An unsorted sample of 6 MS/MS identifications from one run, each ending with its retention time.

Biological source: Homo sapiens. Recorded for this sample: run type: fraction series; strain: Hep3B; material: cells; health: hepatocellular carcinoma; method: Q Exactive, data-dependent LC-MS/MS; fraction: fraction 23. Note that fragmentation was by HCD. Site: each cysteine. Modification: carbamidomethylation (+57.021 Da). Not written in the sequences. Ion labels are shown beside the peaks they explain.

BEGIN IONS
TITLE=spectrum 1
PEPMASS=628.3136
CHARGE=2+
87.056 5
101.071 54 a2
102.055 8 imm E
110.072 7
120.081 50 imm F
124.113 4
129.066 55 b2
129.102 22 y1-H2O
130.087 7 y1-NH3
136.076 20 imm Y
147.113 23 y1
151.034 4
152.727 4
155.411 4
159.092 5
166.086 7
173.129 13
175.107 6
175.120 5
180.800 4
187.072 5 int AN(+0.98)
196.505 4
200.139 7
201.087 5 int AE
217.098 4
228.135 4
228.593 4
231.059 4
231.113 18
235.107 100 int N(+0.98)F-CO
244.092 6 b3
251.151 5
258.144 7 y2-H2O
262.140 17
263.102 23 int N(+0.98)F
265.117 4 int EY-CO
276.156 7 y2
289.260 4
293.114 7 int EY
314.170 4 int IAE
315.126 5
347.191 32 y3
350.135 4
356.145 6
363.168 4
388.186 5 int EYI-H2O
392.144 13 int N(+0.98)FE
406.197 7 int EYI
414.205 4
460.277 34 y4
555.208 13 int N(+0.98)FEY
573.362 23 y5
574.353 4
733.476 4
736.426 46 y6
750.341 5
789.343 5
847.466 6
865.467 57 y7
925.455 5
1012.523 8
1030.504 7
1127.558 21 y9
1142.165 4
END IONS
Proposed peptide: GAN(+0.98)FEYIIAEK
Probability: 0.99
Eluted at 28.0 min

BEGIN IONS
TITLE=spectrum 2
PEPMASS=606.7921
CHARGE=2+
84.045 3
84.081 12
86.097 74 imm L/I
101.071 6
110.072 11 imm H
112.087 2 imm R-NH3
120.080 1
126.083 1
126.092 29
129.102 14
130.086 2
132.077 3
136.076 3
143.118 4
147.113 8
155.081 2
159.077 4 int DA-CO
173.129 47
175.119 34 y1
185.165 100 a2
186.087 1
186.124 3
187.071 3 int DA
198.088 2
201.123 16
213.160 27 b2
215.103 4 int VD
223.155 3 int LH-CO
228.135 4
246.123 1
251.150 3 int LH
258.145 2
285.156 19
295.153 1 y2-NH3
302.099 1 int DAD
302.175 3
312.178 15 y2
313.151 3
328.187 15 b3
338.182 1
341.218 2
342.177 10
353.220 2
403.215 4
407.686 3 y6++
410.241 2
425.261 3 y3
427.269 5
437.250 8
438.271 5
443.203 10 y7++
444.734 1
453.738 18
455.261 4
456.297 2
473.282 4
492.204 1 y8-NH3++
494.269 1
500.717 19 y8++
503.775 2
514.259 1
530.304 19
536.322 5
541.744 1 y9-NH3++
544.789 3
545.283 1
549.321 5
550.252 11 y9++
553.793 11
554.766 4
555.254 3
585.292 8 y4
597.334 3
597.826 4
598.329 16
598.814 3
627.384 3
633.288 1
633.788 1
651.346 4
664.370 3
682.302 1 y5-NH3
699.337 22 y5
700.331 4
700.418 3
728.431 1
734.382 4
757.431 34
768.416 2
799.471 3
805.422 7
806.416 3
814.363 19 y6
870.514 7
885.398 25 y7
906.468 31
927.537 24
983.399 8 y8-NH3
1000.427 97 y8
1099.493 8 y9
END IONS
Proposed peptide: LVDADNCLHR
Probability: 0.99
Eluted at 13.9 min

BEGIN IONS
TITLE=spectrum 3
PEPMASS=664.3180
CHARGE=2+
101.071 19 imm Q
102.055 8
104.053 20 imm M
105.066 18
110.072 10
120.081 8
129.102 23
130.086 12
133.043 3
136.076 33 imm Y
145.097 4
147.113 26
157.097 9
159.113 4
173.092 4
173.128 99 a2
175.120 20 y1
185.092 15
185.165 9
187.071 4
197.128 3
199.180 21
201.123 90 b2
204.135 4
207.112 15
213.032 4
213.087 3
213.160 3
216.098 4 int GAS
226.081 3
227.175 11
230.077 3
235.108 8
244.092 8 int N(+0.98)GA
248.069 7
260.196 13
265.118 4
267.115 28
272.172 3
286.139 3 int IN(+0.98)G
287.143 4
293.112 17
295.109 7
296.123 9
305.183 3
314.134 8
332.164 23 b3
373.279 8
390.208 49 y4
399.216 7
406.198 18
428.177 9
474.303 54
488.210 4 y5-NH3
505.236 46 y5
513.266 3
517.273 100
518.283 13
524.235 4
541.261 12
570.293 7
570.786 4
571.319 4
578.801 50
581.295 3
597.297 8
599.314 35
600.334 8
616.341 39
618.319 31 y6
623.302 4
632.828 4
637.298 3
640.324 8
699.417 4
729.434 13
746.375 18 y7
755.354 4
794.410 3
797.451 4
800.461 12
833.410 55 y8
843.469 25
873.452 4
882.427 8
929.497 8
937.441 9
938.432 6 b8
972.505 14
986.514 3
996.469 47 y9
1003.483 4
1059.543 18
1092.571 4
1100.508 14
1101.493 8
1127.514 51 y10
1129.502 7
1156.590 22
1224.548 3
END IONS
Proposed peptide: TVMYSQIN(+0.98)GASR
Probability: 0.99
Eluted at 17.2 min

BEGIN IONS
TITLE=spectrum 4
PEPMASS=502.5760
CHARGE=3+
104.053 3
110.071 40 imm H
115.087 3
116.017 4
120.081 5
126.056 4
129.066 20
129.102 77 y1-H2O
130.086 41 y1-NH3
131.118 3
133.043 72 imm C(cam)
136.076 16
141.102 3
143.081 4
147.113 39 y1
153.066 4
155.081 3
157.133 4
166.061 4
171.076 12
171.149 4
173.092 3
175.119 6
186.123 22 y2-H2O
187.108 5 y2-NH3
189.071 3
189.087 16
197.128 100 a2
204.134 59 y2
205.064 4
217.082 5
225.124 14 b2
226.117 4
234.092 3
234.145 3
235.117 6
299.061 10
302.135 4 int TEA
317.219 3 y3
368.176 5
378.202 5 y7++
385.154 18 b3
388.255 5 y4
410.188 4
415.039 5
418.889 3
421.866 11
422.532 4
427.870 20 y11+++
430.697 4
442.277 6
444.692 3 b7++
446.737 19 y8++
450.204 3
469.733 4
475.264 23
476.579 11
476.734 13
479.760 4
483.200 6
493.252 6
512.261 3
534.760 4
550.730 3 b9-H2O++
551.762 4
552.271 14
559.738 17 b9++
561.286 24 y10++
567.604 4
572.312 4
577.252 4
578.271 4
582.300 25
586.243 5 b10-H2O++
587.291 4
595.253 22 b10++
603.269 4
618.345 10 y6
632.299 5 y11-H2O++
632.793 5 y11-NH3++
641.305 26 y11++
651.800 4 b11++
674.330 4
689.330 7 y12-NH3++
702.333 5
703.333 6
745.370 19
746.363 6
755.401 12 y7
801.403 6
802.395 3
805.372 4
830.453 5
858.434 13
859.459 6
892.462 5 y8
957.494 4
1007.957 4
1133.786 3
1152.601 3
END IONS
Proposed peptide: (-17.03)-QICTQHHTEAIGK
Probability: 0.99
Eluted at 13.6 min

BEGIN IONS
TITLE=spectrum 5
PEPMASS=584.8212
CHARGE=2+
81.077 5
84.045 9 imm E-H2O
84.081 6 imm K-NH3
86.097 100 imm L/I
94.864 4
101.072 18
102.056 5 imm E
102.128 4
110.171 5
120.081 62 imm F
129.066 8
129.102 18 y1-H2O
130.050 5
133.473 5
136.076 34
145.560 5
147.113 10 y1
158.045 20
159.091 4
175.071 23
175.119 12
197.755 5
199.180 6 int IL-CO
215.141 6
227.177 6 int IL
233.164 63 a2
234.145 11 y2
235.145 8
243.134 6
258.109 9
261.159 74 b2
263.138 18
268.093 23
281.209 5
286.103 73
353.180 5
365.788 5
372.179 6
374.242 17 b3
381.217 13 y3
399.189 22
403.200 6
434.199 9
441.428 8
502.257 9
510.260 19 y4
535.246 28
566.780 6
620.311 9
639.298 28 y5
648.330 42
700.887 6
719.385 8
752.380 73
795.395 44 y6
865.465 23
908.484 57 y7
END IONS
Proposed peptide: FILREEFSK
Probability: 0.95
Eluted at 33.9 min

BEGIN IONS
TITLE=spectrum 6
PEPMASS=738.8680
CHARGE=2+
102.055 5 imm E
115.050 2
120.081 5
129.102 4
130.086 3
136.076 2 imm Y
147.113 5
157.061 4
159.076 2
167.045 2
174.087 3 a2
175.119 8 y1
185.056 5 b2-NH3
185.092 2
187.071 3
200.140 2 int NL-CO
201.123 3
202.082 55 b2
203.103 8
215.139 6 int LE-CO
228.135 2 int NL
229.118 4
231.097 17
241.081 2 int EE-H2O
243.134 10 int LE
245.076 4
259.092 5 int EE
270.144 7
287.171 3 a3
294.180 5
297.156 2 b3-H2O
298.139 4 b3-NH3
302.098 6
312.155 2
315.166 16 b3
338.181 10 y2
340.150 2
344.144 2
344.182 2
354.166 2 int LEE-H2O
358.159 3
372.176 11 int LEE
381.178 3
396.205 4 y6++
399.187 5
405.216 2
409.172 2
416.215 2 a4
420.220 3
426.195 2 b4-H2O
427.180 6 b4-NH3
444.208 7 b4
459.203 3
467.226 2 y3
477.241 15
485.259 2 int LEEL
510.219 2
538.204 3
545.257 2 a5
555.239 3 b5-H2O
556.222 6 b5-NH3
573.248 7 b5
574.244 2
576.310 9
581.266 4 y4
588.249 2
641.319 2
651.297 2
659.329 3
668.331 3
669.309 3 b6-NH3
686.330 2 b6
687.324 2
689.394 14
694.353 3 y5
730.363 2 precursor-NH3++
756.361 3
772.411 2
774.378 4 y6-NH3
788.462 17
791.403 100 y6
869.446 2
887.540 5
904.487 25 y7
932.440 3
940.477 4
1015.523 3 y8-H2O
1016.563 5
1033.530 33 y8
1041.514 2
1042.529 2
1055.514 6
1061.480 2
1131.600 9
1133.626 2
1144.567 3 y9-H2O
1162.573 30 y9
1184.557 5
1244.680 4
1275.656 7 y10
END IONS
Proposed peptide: SNLEELPLNEYR
Probability: 0.99
Another precursor seems to contribute: TEIDEVVLVGGSTR [z=2] - b2 231.097, b3 344.182, y4 420.220, y5 477.241, y6 576.310, b5 588.249, y7 689.394, y8 788.462, y11 1131.600, y12 1244.680
Eluted at 25.2 min